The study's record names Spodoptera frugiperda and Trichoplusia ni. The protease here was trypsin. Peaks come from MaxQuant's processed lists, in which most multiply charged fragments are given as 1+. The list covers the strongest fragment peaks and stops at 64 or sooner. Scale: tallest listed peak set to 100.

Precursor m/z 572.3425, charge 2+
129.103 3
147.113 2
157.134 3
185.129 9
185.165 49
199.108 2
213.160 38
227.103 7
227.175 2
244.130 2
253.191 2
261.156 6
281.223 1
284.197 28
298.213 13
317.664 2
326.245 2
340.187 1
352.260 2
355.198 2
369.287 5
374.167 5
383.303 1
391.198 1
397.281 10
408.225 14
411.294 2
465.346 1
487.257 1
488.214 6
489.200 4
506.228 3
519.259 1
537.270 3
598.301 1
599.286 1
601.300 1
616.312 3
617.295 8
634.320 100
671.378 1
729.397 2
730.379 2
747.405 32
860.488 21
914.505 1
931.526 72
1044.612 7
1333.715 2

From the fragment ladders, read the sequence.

For precursor m/z 572.3425 and charge 2+: neutral mass 1142.670 Da.

y fragments, read from the C-terminus, starting with one water and one proton (19.018):
y1 147.113: +128.095 = K
y2 261.156: +114.043 = N
y3 408.225: +147.069 = F
y4 537.270: +129.045 = E
y5 634.320: +97.050 = P
y6 747.405: +113.085 = L/I
y7 860.488: +113.083 = L/I
y8 931.526: +71.038 = A
y9 1044.612: +113.086 = L/I
The last y ion falls 99.07 short of MH+, which corresponds to V

b series, N-terminal end first, starting from the mass of a proton (1.007):
b2 213.160: +212.153 = a gap that fits L/I + V (order open)
b3 284.197: +71.037 = A
b4 397.281: +113.084 = L/I

For the matched peptide, VLALLPEFNK, the calculated mass is 1142.670 Da. Telling L from I takes more than these masses.

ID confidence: 99%
Peak assignments:
* 129.10 = y1-H2O
* 147.11 = y1
* 157.13 = int(LA-CO)
* 185.13 = int(LA)
* 185.17 = a2
* 199.11 = int(PE-CO)
* 213.16 = b2
* 227.10 = int(PE)
* 227.18 = int(LL)
* 244.13 = y2-NH3
* 261.16 = y2
* 284.20 = b3
* 298.21 = int(LAL)
* 317.66 = y5(2+)
* 340.19 = int(LPE)
* 369.29 = a4
* 391.20 = y3-NH3
* 397.28 = b4
* 408.23 = y3
* 411.29 = int(LALL)
* 487.26 = int(LPEF)
* 488.21 = int(PEFN)
* 519.26 = y4-H2O
* 537.27 = y4
* 616.31 = y5-H2O
* 617.30 = y5-NH3
* 634.32 = y5
* 729.40 = y6-H2O
* 730.38 = y6-NH3
* 747.41 = y6
* 860.49 = y7
* 914.51 = y8-NH3
* 931.53 = y8
* 1044.61 = y9